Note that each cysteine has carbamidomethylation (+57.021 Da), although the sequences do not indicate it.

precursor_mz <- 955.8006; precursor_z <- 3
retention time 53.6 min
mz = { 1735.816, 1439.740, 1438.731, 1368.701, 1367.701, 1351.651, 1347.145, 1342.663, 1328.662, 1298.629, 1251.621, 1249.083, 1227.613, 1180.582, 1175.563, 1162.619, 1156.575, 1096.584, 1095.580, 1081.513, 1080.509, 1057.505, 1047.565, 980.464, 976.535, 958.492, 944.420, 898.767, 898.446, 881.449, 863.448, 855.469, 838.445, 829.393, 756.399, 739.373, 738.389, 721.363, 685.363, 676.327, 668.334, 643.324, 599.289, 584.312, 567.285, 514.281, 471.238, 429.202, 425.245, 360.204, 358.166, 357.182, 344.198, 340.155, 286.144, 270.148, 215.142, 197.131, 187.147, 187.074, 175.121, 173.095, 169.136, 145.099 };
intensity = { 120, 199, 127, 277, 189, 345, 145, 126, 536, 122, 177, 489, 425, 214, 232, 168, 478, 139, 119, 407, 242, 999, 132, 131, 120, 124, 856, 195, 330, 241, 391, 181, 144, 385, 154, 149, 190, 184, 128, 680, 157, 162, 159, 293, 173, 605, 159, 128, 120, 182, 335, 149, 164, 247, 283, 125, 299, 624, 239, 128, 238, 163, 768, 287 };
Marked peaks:
- y1 +R, 175.121
- y7, 898.446
- y10²⁺ +PSD, 599.289
- y12 +PG, 1351.651
- y12²⁺, 676.327
- y16, 1735.816
- y21²⁺, 1175.563
- y22²⁺ +F, 1249.083
- y23²⁺ +V, 1298.629
- y24²⁺ +P, 1347.145
- b2 +TA, 173.095
- b3 +P, 270.148
- a2, 145.099
Proposed sequence: TAPVFSVQYHPESAPGPSDANYLFDR
Certainty: 0.90
Mods: none; Theoretical neutral mass: 2864.3406 Da; Precursor mass error: +13.7 ppm; Share of listed intensity explained: 20%; Bonds covered: 9 of 25; Protein match: Carbamoyl phosphate synthase small chain (pyrAA, A0A1D2JX70); Precursor neutral mass: 2864.380 Da; Residues the ladder does not order: T1-A2, S6-H10, P11-A14, P15-G16, P17-D19, A20-D25

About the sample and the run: Experimental condition: material: bacterial cells; medium: meat simulation medium; time: exponential growth phase. Peptides were generated by digestion with trypsin. Instrument = Q Exactive HF-X; fragmentation = HCD.